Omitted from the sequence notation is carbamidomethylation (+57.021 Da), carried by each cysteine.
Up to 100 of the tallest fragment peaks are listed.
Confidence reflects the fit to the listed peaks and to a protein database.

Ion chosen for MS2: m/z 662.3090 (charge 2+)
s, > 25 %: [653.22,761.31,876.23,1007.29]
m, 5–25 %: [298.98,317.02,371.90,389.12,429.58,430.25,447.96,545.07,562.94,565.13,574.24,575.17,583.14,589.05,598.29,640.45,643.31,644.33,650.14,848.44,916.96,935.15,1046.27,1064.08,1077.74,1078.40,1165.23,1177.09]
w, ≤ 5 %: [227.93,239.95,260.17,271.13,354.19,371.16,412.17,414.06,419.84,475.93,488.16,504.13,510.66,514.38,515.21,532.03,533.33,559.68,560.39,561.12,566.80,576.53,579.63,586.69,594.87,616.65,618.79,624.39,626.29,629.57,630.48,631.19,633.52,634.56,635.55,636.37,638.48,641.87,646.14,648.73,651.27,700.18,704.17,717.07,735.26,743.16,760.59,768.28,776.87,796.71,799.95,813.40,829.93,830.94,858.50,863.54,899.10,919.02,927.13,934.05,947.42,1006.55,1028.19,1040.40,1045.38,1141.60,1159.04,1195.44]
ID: TGSAMDGDTVELK - very strong, 99%
Modifications: none
Mass error: +0.8 ppm
Share of listed intensity explained: 64%
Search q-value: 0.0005
Source protein: Ribonuclease R (rnr, A0A2T5IN73)
Observed mass: 1322.603 Da
Assigned peaks: {"b3-H2O": 227.93, "y2": 260.17, "b4-H2O": 298.98, "b4": 317.02, "y3": 389.12, "b5": 447.96, "y4": 488.16, "b6-H2O": 545.07, "b6": 562.94, "y11-H2O^2+": 574.24, "y11^2+": 583.14, "y5": 589.05, "precursor-H2O^2+": 653.22, "y6": 704.17, "b8-H2O": 717.07, "y7-H2O": 743.16, "y7": 761.31, "y8": 876.23, "b10-H2O": 916.96, "b10": 935.15, "y9": 1007.29, "b11-H2O": 1046.27, "b11": 1064.08, "y10": 1078.40, "b12": 1177.09}

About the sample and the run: The analysed material came from Trichococcus patagoniensis. Experimental condition: strain: DSM 18806T; material: cells; treatment: growth at 30 °C; extract: French press lysate, in-gel tryptic digest; fraction: gel slice a. Protease: trypsin. Instrument and fragmentation method: LTQ Orbitrap, CID. The fragment scans are low resolution (about ±0.5 m/z).